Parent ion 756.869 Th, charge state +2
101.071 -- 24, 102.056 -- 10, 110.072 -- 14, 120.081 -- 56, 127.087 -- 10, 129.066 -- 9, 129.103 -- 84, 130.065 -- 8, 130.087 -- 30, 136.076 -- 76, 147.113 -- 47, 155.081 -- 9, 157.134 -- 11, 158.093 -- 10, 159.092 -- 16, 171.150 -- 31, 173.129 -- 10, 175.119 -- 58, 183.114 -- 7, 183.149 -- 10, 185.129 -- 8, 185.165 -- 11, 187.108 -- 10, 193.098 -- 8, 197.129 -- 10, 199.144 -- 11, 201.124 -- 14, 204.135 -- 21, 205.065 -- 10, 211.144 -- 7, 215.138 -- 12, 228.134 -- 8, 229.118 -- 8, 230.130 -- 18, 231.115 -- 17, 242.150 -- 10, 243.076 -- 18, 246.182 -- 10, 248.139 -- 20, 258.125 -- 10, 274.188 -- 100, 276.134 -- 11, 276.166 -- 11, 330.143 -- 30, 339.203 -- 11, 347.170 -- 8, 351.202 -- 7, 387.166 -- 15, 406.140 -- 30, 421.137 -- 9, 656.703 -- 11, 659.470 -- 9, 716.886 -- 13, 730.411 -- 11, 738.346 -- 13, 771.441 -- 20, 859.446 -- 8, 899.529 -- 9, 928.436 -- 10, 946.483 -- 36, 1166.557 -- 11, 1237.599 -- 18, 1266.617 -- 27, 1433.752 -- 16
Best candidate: QFAGYSEEVLDVR
Est. probability: 99%
Mods: none; Elemental formula: C67H101N17O23; Monoisotopic mass: 1511.7256 Da; Bonds covered: 7 of 12; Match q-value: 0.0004; Observed mass: 1511.723 Da
Peak assignments: y1 = 175.119, y2 = 274.188, y6 = 730.411, y7 = 859.446, y8 = 946.483, y10 = 1166.557, y11 = 1237.599, b2 = 276.134, b3 = 347.170, y1-NH3 = 158.093, b2-H2O = 258.125, b3-NH3 = 330.143, b4-NH3 = 387.166, a1 = 101.071, a2 = 248.139, internal AG = 129.066, internal EV-CO = 201.124, internal EV = 229.118, Imm-E = 102.056, Imm-F = 120.081, Imm-Y = 136.076

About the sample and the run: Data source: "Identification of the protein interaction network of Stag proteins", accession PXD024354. This sample is of Homo sapiens origin. Proteins were proteolysed with trypsin. The instrument in this experiment was Q Exactive. Fragment m/z values are singly charged equivalents where a charge could be assigned, and as recorded otherwise.